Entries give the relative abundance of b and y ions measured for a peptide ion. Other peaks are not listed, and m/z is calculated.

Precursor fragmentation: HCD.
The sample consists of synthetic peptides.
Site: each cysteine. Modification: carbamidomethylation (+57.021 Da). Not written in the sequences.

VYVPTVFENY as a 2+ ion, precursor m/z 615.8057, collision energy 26
<pre>
182.081 : 35.0 <y1>
263.139 : 100.0 <b2>
296.124 : 33.0 <y2>
362.207 : 28.0 <b3>
425.167 : 4.0 <y3>
560.308 : 13.0 <b5>
572.235 : 22.0 <y4>
659.376 : 28.0 <b6>
671.304 : 8.0 <y5>
806.445 : 10.0 <b7>
869.404 : 68.0 <y7>
935.487 : 9.0 <b8>
968.472 : 16.0 <y8>
</pre>

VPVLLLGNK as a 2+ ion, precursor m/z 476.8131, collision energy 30
<pre>
147.113 : 3.0 <y1>
197.128 : 37.0 <b2>
261.156 : 3.0 <y2>
296.197 : 4.0 <b3>
318.177 : 11.0 <y3>
409.281 : 3.0 <b4>
427.279 : 100.0 <y8++>
431.261 : 15.0 <y4>
522.365 : 2.0 <b5>
544.345 : 20.0 <y5>
657.429 : 53.0 <y6>
756.498 : 32.0 <y7>
853.551 : 20.0 <y8>
</pre>

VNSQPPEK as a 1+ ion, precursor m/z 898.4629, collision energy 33
<pre>
214.119 : 7.0 <b2>
276.155 : 1.0 <y2>
301.151 : 2.0 <b3>
373.208 : 12.0 <y3>
429.209 : 3.0 <b4>
470.261 : 100.0 <y4>
526.262 : 1.0 <b5>
685.352 : 3.0 <y6>
</pre>

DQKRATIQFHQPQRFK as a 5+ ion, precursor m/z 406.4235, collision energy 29
<pre>
147.113 : 29.2 <y1>
244.093 : 18.8 <b2>
264.648 : 6.2 <b4++>
294.181 : 6.2 <y2>
300.167 : 4.2 <b5++>
314.175 : 25.0 <y7+++>
314.510 : 10.4 <b8+++>
338.200 : 100.0 <y5++>
350.690 : 10.4 <b6++>
363.198 : 8.3 <y8+++>
363.533 : 4.2 <b9+++>
402.230 : 20.8 <y6++>
407.233 : 37.5 <b7++>
409.219 : 12.5 <b10+++>
443.579 : 10.4 <y10+++>
450.282 : 12.5 <y3>
451.906 : 14.6 <b11+++>
470.759 : 83.3 <y7++>
471.262 : 60.4 <b8++>
477.261 : 14.6 <y11+++>
484.257 : 6.2 <b12+++>
544.293 : 54.2 <y8++>
544.796 : 39.6 <b9++>
552.974 : 12.5 <y13+++>
578.341 : 20.8 <y4>
595.673 : 16.7 <y14+++>
599.326 : 35.4 <b5>
608.323 : 35.4 <y9++>
613.325 : 25.0 <b10++>
664.865 : 4.2 <y10++>
675.394 : 93.8 <y5>
700.374 : 4.2 <b6>
803.452 : 18.8 <y6>
813.458 : 4.2 <b7>
</pre>

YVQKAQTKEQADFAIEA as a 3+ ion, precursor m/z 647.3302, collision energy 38
<pre>
219.098 : 55.6 <y2>
263.139 : 100.0 <b2>
332.182 : 5.6 <y3>
391.198 : 77.8 <b3>
519.293 : 16.7 <b4>
538.790 : 11.1 <b9++>
590.330 : 50.0 <b5>
602.820 : 16.7 <b10++>
638.338 : 33.3 <b11++>
695.852 : 61.1 <b12++>
718.388 : 38.9 <b6>
769.386 : 22.2 <b13++>
804.904 : 11.1 <b14++>
819.436 : 22.2 <b7>
947.531 : 11.1 <b8>
1076.573 : 11.1 <b9>
1204.632 : 5.6 <b10>
1275.669 : 5.6 <b11>
</pre>

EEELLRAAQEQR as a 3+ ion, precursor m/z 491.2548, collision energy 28
<pre>
175.119 : 3.0 <y1>
259.092 : 5.0 <b2>
280.643 : 1.0 <y4++>
303.178 : 12.0 <y2>
388.135 : 1.0 <b3>
421.224 : 8.0 <b7++>
429.731 : 52.0 <y7++>
432.220 : 13.0 <y3>
486.273 : 100.0 <y8++>
542.815 : 68.0 <y9++>
560.279 : 23.0 <y4>
607.336 : 86.0 <y10++>
631.316 : 6.0 <y5>
671.857 : 9.0 <y11++>
702.353 : 6.0 <y6>
</pre>

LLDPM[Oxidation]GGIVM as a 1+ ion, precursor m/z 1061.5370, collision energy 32
<pre>
227.175 : 8.0 <b2>
249.127 : 8.0 <y2>
342.202 : 19.0 <b3>
439.255 : 9.0 <b4>
586.291 : 13.0 <b5>
623.289 : 3.0 <y6>
643.312 : 11.0 <b6>
700.333 : 100.0 <b7>
720.342 : 93.0 <y7>
813.417 : 69.0 <b8>
835.369 : 4.0 <y8>
912.486 : 16.0 <b9>
</pre>

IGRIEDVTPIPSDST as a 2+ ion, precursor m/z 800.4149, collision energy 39
<pre>
120.066 : 9.0 <y1>
207.098 : 23.0 <y2>
322.124 : 4.0 <y3>
327.214 : 19.0 <b3>
409.157 : 6.0 <y4>
440.298 : 4.0 <b4>
442.745 : 2.0 <b8++>
491.272 : 9.0 <b9++>
506.209 : 77.0 <y5>
569.341 : 15.0 <b5>
619.293 : 1.0 <y6>
684.367 : 100.0 <b6>
783.436 : 15.0 <b7>
884.484 : 18.0 <b8>
981.536 : 7.0 <b9>
1094.620 : 20.0 <b10>
1393.732 : 2.0 <b13>
</pre>

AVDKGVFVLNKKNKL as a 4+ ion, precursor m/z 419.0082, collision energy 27
<pre>
132.102 : 2.0 <y1>
171.113 : 16.0 <b2>
260.197 : 3.0 <y2>
315.719 : 2.0 <y5++>
319.547 : 2.0 <y8+++>
368.569 : 10.0 <y9+++>
372.740 : 9.0 <y6++>
374.240 : 3.0 <y3>
414.235 : 2.0 <b4>
429.282 : 37.0 <y7++>
463.298 : 18.0 <y12+++>
471.256 : 5.0 <b5>
478.816 : 35.0 <y8++>
501.640 : 100.0 <y13+++>
514.644 : 1.0 <b14+++>
534.663 : 51.0 <y14+++>
552.350 : 34.0 <y9++>
570.325 : 14.0 <b6>
601.885 : 3.0 <y10++>
630.395 : 36.0 <y11++>
694.443 : 6.0 <y12++>
717.393 : 5.0 <b7>
744.473 : 9.0 <y6>
751.956 : 5.0 <y13++>
857.557 : 6.0 <y7>
</pre>

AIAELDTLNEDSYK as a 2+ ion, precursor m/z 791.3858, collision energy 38
<pre>
147.113 : 16.0 <y1>
185.128 : 100.0 <b2>
256.166 : 42.0 <b3>
310.176 : 16.0 <y2>
385.208 : 17.0 <b4>
397.208 : 32.0 <y3>
512.235 : 31.0 <y4>
641.278 : 18.0 <y5>
755.321 : 32.0 <y6>
868.405 : 14.0 <y7>
969.452 : 18.0 <y8>
1084.479 : 19.0 <y9>
1197.563 : 11.0 <y10>
1326.606 : 3.0 <y11>
1397.643 : 6.0 <y12>
</pre>

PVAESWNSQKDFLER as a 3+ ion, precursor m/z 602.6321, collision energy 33
<pre>
175.119 : 27.0 <y1>
197.128 : 44.0 <b2>
268.166 : 14.0 <b3>
304.162 : 7.0 <y2>
397.208 : 6.0 <b4>
404.222 : 2.0 <y6++>
417.246 : 10.0 <y3>
484.240 : 5.0 <b5>
511.767 : 4.0 <y8++>
564.314 : 41.0 <y4>
568.788 : 16.0 <y9++>
661.828 : 18.0 <y10++>
670.320 : 2.0 <b6>
679.341 : 45.0 <y5>
705.344 : 50.0 <y11++>
769.865 : 23.0 <y12++>
784.362 : 1.0 <b7>
805.384 : 100.0 <y13++>
807.436 : 34.0 <y6>
854.918 : 32.0 <y14++>
935.495 : 19.0 <y7>
1022.527 : 39.0 <y8>
1136.569 : 38.0 <y9>
1322.649 : 7.0 <y10>
1409.681 : 7.0 <y11>
</pre>

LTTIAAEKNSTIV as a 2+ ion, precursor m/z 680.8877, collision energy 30
<pre>
118.086 : 20.8 <y1>
215.139 : 100.0 <b2>
231.170 : 59.7 <y2>
316.187 : 26.0 <b3>
429.271 : 11.7 <b4>
471.766 : 5.2 <b9++>
500.308 : 7.8 <b5>
515.282 : 7.8 <b10++>
533.293 : 2.6 <y5>
565.806 : 2.6 <b11++>
571.345 : 5.2 <b6>
661.388 : 22.1 <y6>
700.388 : 7.8 <b7>
790.430 : 26.0 <y7>
828.483 : 3.9 <b8>
861.468 : 54.5 <y8>
932.505 : 79.2 <y9>
942.525 : 11.7 <b9>
1029.557 : 19.5 <b10>
1045.589 : 18.2 <y10>
1130.605 : 42.8 <b11>
1146.636 : 14.3 <y11>
1243.689 : 2.6 <b12>
1247.684 : 2.6 <y12>
</pre>

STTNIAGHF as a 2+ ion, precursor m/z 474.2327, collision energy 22
<pre>
166.086 : 6.0 <y1>
189.087 : 49.0 <b2>
303.145 : 8.0 <y2>
360.167 : 30.0 <y3>
380.193 : 35.0 <y7++>
404.178 : 13.0 <b4>
430.717 : 11.0 <y8++>
431.204 : 84.0 <y4>
517.262 : 15.0 <b5>
544.288 : 31.0 <y5>
588.299 : 3.0 <b6>
658.331 : 48.0 <y6>
759.378 : 100.0 <y7>
782.379 : 2.0 <b8>
</pre>